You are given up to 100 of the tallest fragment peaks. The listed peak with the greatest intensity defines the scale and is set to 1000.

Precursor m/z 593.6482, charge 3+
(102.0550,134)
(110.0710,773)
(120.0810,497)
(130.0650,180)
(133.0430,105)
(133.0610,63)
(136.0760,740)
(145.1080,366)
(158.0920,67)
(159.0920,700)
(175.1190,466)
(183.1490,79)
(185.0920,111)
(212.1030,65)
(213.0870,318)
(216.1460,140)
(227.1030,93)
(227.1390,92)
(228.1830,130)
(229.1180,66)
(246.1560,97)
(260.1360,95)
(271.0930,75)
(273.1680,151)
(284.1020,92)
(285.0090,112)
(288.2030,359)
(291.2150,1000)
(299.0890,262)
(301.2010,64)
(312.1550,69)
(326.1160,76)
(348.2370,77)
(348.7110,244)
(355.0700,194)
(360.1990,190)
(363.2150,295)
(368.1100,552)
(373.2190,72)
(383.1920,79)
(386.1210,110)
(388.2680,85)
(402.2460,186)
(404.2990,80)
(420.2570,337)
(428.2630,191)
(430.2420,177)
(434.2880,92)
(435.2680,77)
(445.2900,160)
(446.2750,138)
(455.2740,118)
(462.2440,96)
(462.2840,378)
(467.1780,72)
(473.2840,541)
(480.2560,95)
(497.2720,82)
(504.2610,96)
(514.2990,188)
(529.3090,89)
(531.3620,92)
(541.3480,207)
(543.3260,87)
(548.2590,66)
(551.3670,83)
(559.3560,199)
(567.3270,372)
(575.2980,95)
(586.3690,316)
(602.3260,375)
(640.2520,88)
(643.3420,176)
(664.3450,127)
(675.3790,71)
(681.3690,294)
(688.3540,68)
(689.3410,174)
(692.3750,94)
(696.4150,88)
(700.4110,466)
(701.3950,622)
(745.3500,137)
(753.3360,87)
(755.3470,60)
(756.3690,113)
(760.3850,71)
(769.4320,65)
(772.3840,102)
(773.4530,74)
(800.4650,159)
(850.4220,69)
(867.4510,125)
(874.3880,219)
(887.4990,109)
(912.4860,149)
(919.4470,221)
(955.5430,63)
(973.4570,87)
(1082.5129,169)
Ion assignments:
  291.2150 y(1)
  420.2570 y(2)
  567.3270 y(3)
  681.3690 y(4)
  867.4510 y(5)
  273.1680 b(1)
  360.1990 b(2)
  473.2840 b(3)
  586.3690 b(4)
  700.4110 b(5)
  912.4860 b(7)
  402.2460 y(2)-H2O
  664.3450 y(4)-NH3
  850.4220 y(5)-NH3
  455.2740 b(3)-H2O
  445.2900 a(3)
  102.0550 E immonium
  120.0810 F immonium
  159.0920 W immonium
  145.1080 whole tag
Rank 1: [iTRAQ4plex]-QSIINPDWNFEK[iTRAQ4plex]
Match confidence: very high, 99%
Modified residues: an iTRAQ 4-plex tag on the N-terminus and an iTRAQ 4-plex tag on K12
Calculated monoisotopic mass: 1777.9243 Da
Mass error: -0.8 ppm
Bonds covered: 10 of 11
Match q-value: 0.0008
Protein match: Vesicle-fusing ATPase (Nsf, P46460)
Residues: 206-217
Species: Mus musculus
Observed mass: 1777.923 Da
Order taken from the database: P6-D7

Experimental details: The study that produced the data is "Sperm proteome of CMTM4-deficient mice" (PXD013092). Sample organism: Mus musculus. The protease here was trypsin. Measured on Q Exactive.